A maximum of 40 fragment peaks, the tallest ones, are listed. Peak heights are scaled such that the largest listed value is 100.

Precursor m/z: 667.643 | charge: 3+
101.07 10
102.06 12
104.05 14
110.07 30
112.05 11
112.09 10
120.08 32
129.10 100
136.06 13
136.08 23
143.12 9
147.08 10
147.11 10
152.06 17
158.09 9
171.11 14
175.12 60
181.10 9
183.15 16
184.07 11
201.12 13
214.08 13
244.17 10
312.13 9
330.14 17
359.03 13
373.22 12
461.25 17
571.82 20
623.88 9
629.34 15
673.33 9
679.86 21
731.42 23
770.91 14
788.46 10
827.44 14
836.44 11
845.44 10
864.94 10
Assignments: nothing assigned
First choice: unidentified

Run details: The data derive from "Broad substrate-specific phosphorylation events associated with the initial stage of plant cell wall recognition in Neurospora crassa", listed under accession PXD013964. The sample was prepared from Neurospora crassa. Conditions of this sample: strain: FGSC 2489; genotype: wild type; medium: Vogel's salts, pre-grown on 2% sucrose; treatment: D-glucose; dose: 2 mM; time: 2 minute; extract: IMAC phosphopeptide enrichment. The instrument in this experiment was Q Exactive.